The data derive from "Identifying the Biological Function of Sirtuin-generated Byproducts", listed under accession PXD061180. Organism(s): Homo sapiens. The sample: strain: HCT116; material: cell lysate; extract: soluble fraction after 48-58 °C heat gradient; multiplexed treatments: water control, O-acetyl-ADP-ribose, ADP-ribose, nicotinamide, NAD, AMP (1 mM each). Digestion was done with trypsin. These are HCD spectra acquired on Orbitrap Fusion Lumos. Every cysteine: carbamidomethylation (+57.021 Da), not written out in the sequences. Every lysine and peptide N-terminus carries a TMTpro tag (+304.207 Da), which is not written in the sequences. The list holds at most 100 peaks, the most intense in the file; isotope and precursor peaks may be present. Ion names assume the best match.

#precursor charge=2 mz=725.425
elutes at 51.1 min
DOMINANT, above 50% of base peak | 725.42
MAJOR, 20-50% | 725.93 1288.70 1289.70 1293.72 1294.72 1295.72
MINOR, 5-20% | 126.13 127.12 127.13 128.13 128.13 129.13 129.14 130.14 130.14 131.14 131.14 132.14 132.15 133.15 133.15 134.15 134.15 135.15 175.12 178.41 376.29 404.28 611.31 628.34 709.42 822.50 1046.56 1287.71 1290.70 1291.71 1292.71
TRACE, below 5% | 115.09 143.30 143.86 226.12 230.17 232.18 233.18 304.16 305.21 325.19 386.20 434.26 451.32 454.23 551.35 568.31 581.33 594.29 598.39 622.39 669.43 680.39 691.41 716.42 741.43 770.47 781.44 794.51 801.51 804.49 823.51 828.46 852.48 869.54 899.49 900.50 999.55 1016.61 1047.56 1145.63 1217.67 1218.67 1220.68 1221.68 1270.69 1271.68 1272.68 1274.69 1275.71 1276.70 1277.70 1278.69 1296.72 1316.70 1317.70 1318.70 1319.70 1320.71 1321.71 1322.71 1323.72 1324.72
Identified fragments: 175.12 is y1 +R; 304.16 is y2 +E; 628.34 is y5 +PQV; 741.43 is y6 +L; 828.46 is y7 +S; 899.49 is y8 +A; 1046.56 is y9 +F; 404.28 is b1 +V; 551.35 is b2 +F; 622.39 is b3 +A; 709.42 is b4 +S; 822.50 is b5 +L; 386.20 is y3-NH3; 611.31 is y5-NH3; 691.41 is b4-H2O; 804.49 is b5-H2O; 376.29 is a1; 794.51 is a5; 716.42 is precursor-H2O 2+; 725.42 is precursor 2+; 325.19 is internal PQV; 454.23 is internal PQVE; 305.21 is intact tag; 126.13 is tag reporter; 127.12 is tag reporter; 127.13 is tag reporter; 128.13 is tag reporter; 128.13 is tag reporter; 129.13 is tag reporter; 129.14 is tag reporter; 130.14 is tag reporter; 130.14 is tag reporter; 131.14 is tag reporter; 131.14 is tag reporter; 132.14 is tag reporter; 132.15 is tag reporter; 133.15 is tag reporter; 133.15 is tag reporter; 134.15 is tag reporter; 134.15 is tag reporter; 135.15 is tag reporter; 725.93 is precursor 2+ M+1; 823.51 is b5 M+1; 900.50 is y8 M+1; 1047.56 is y9 M+1
Top hit: VFASLPQVER (prob. 99%)
Mods: only the fixed ones
Elemental formula: C60[13C]7H109N15[15N]2O18
Monoisotopic mass: 1448.8312 Da
Share of listed intensity explained: 58%
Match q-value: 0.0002
From protein: WD repeat-containing protein 1 (WDR1, O75083)
Protein positions: 8-17
Protein's organism: Homo sapiens
Measured neutral mass: 1448.835 Da
Residues whose order the peaks leave open: P6-V8
Likely interfering peptide: EFVTAFK [z=2] - 451.32 is y1; 581.33 is b2; 598.39 is y2; 669.43 is y3; 680.39 is b3; 770.47 is y4; 781.44 is b4; 852.48 is b5; 869.54 is y5; 999.55 is b6; 1016.61 is y6